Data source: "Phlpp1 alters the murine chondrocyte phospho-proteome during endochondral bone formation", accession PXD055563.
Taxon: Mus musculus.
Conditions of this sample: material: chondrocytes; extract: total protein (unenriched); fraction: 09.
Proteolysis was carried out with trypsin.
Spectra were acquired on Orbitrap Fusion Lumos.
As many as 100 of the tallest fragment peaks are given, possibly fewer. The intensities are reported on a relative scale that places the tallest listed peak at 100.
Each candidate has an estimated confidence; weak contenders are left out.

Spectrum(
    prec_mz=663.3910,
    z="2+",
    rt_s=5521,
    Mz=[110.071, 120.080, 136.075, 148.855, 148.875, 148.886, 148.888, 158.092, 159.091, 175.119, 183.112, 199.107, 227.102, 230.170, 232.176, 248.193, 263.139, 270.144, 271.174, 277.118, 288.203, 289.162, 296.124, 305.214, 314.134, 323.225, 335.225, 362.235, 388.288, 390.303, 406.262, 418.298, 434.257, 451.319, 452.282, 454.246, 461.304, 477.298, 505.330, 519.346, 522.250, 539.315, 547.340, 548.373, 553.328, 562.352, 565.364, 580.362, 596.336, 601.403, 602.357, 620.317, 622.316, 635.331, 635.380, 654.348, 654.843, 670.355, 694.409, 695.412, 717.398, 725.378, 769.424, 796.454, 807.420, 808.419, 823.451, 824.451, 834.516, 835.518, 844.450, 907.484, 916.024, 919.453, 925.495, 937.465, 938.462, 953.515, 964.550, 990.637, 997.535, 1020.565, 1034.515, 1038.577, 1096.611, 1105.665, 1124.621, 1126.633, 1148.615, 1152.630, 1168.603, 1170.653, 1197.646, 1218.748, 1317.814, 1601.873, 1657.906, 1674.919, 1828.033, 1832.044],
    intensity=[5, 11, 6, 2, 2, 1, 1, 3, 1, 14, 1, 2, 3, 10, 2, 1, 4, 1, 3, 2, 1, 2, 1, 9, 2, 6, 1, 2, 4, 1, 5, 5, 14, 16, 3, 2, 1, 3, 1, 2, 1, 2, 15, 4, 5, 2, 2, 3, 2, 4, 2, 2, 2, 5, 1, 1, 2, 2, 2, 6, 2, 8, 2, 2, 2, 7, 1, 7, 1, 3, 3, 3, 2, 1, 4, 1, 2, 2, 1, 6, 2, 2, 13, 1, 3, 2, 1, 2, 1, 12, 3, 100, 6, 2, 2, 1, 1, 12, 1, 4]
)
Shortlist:
1. (tmtpro)-GSFEVTLLR (very likely)
PTMs: a TMTpro tag on the N-terminus
Elemental formula: C54[13C]7H101N13[15N]2O17
Monoisotopic mass: 1324.7675 Da
Explained intensity: 17%
Backbone bonds with an ion: 7 of 8
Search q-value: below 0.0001
Species: Mus musculus
Observed mass: 1324.767 Da
Order not shown by the fragments: S2-F3
Explained peaks: 175.119 [y1], 288.203 [y2], 601.403 [y5], 964.550 [y8], 362.235 [b1], 596.336 [b3], 725.378 [b4], 824.451 [b5], 925.495 [b6], 1038.577 [b7], 158.092 [y1-NH3], 271.174 [y2-NH3], 907.484 [b6-H2O], 1020.565 [b7-H2O], 796.454 [a5], 120.080 [Imm-F], 305.214 [tag ion]